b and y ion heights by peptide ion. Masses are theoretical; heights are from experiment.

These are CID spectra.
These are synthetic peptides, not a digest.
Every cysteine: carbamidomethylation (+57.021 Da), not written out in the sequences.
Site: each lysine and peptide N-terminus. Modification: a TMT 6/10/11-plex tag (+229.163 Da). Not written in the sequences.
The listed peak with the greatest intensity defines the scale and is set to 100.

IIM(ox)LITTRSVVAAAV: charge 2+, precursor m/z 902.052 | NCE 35
> 343.254 12 [b1]
> 430.266 6 [y5]
> 456.338 8 [b2]
> 487.785 4 [y10 2+]
> 529.334 6 [y6]
> 544.327 4 [y11 2+]
> 600.869 8 [y12 2+]
> 603.374 6 [b3]
> 616.366 2 [y7]
> 637.889 4 [b9 2+]
> 674.387 2 [y13 2+]
> 687.423 10 [b10 2+]
> 716.458 6 [b4]
> 730.929 6 [y14 2+]
> 736.957 16 [b11 2+]
> 772.468 46 [y8]
> 807.994 60 [b13 2+]
> 829.542 26 [b5]
> 843.513 100 [b14 2+]
> 873.515 64 [y9]
> 974.563 10 [y10]
> 1087.647 8 [y11]
> 1200.731 6 [y12]
> 1274.770 2 [b9]
> 1347.766 4 [y13]
> 1373.839 4 [b10]
> 1460.850 6 [y14]

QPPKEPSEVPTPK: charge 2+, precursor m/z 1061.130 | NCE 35
> 358.229 6 [b1]
> 376.276 3 [y1]
> 455.282 2 [b2]
> 473.328 30 [y2]
> 552.334 2 [b3]
> 671.429 27 [y4]
> 676.385 3 [b8 2+]
> 725.919 3 [b9 2+]
> 770.497 11 [y5]
> 774.445 1 [b10 2+]
> 785.466 5 [y10 2+]
> 824.969 4 [b11 2+]
> 833.993 4 [y11 2+]
> 873.496 7 [b12 2+]
> 882.519 100 [y12 2+]
> 899.540 2 [y6]
> 909.592 4 [b4]
> 986.572 1 [y7]
> 1038.635 20 [b5]
> 1083.625 15 [y8]
> 1212.667 3 [y9]
> 1351.762 11 [b8]
> 1450.831 20 [b9]
> 1569.925 1 [y10]
> 1648.931 9 [b11]
> 1666.978 2 [y11]
> 1764.031 15 [y12]

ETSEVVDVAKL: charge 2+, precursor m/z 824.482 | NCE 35
> 359.213 12 [b1]
> 460.260 6 [b2]
> 489.360 15 [y2]
> 547.292 7 [b3]
> 560.397 24 [y3]
> 659.465 75 [y4]
> 676.335 34 [b4]
> 758.935 100 [b10 2+]
> 774.492 32 [y5]
> 775.404 43 [b5]
> 873.561 27 [y6]
> 874.472 28 [b6]
> 972.629 22 [y7]
> 989.499 77 [b7]
> 1088.567 18 [b8]
> 1101.672 7 [y8]
> 1159.604 15 [b9]
> 1188.704 12 [y9]
> 1289.751 18 [y10]

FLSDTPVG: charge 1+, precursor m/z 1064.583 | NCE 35
> 377.239 6 [b1]
> 490.323 9 [b2]
> 577.355 7 [b3]
> 688.351 1 [y7]
> 692.382 100 [b4]
> 793.429 70 [b5]
> 890.482 4 [b6]
> 989.551 24 [b7]